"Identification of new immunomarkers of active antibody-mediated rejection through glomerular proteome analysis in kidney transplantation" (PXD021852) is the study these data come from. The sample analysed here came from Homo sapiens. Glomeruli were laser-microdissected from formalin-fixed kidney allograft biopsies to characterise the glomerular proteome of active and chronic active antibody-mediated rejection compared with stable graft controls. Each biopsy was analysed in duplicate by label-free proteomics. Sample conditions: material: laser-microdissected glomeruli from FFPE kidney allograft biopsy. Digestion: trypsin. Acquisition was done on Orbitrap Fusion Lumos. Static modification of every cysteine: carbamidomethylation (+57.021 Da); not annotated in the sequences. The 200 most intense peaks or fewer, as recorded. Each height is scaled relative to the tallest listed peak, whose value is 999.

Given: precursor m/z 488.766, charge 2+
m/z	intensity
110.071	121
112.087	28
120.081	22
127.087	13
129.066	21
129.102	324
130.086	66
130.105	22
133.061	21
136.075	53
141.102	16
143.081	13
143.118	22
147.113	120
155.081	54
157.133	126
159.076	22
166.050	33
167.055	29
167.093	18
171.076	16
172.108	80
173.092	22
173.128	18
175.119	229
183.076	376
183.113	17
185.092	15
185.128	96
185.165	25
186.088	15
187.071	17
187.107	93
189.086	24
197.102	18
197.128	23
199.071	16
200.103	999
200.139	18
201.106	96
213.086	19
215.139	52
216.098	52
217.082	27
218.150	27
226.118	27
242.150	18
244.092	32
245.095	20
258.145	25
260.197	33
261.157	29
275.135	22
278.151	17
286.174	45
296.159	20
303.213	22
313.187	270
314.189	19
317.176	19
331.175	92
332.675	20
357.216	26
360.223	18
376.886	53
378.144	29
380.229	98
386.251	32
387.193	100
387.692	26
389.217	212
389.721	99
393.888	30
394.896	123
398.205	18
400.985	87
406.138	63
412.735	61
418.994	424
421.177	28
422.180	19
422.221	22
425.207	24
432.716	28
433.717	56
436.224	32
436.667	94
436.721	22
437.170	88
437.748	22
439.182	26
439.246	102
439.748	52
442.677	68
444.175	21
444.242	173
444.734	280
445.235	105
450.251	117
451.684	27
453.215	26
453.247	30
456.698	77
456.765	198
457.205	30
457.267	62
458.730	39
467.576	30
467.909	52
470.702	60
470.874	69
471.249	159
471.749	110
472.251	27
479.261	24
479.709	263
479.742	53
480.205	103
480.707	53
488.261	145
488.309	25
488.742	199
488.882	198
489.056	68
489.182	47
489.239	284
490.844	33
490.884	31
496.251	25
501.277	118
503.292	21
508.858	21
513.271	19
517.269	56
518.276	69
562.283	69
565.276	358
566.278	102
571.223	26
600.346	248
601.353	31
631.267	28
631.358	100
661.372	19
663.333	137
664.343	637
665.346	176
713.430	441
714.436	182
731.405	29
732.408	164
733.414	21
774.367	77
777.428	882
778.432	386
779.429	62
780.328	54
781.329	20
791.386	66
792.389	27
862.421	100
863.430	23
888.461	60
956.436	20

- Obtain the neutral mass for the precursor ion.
  975.517 Da, which is the difference m/z − 1.00728 multiplied by 2.

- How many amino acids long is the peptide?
  The peptide has 8 residues.

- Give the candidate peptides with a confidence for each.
  AQLVDM(ox)KR
Assignment confidence: 99%

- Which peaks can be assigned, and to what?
  112.087 [immonium R-NH3], 172.108 [a2], 175.119 [y1], 183.076 [b2-NH3], 200.103 [b2], 201.106 [b2+i], 242.150 [internal-QL], 296.159 [b3-NH3], 303.213 [y2], 313.187 [b3], 314.189 [b3+i], 332.675 [y5^2], 357.216 [y6-CH4SO^2], 386.251 [y3-CH4SO], 389.217 [y6^2], 389.721 [y6^2+i], 444.242 [y7-H2O^2], 444.734 [y7-NH3^2], 445.235 [y7-NH3^2+i], 450.251 [y3], 453.247 [y7^2], 456.765 [p-CH4SO^2], 457.267 [p-CH4SO^2+i], 501.277 [y4-CH4SO], 565.276 [y4], 566.278 [y4+i], 600.346 [y5-CH4SO], 601.353 [y5-CH4SO+i], 664.343 [y5], 665.346 [y5+i], 713.430 [y6-CH4SO], 714.436 [y6-CH4SO+i], 777.428 [y6], 778.432 [y6+i], 779.429 [y6+2i], 888.461 [y7-NH3]